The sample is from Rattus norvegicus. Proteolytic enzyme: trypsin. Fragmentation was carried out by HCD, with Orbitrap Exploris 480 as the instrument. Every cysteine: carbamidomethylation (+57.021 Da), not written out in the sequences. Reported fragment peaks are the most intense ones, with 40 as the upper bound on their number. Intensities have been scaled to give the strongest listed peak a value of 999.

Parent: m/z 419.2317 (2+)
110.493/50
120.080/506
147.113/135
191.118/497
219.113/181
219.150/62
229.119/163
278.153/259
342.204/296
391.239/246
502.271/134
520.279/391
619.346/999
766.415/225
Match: AFVELMK, confident, 99%
Mods: none; Elemental formula: C39H64N8O10S; Monoisotopic mass: 836.4466 Da; Mass error: +2.7 ppm; Bonds covered: 6 of 6; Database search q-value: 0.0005; Protein match: Phosphoacetylglucosamine mutase (Pgm3, A6I1U8); Organism: Rattus norvegicus; Order not fixed by the main ion series: none
Peaks accounted for: y1 at 147.113, y2 at 278.153, y3 at 391.239, y4 at 520.279, y5 at 619.346, y6 at 766.415, b2 at 219.113, y4-H2O at 502.271, a2 at 191.118, VE internal at 229.119, VEL internal at 342.204, imm(F) at 120.080